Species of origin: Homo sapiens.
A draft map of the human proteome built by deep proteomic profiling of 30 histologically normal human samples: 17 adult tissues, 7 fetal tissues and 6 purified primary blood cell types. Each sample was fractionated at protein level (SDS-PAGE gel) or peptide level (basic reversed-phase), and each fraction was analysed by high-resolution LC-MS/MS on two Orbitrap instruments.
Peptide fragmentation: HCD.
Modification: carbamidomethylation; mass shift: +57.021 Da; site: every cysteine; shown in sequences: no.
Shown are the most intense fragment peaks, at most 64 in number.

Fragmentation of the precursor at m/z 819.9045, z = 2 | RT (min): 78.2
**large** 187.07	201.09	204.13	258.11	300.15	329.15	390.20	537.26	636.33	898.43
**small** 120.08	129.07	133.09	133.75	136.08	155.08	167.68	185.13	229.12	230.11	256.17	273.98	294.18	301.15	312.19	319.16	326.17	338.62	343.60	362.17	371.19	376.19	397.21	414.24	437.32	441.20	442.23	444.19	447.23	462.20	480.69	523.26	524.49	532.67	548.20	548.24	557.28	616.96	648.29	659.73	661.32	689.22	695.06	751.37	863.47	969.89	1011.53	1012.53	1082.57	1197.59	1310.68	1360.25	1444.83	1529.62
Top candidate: AGEALDALFDVFADGK (high, 99%)
Formula: C74H111N17O25; Theoretical neutral mass: 1637.7937 Da; Precursor error: +0.5 ppm; Matched intensity: 67%; From protein: HEAT repeat-containing protein 3 (HEATR3, Q7Z4Q2); Location: 600-615; Organism: Homo sapiens; Neutral mass: 1637.794 Da
What each peak is:
204.13	y2+
319.16	y3+
390.20	y4+
537.26	y5+
636.33	y6+
751.37	y7+
898.43	y8+
1011.53	y9+
1082.57	y10+
1197.59	y11+
1310.68	y12+
129.07	b2+
258.11	b3+
329.15	b4+
442.23	b5+
301.15	y3-H2O+
441.20	y8-NH3++
230.11	a3+
414.24	a5+
185.13	int(AL)
187.07	int(GE)
201.09	int(EA)
229.12	int(LD)
300.15	int(ALD)
362.17	int(FDV)
371.19	int(GEAL)
376.19	int(LFD)
447.23	int(DALF)
120.08	imm F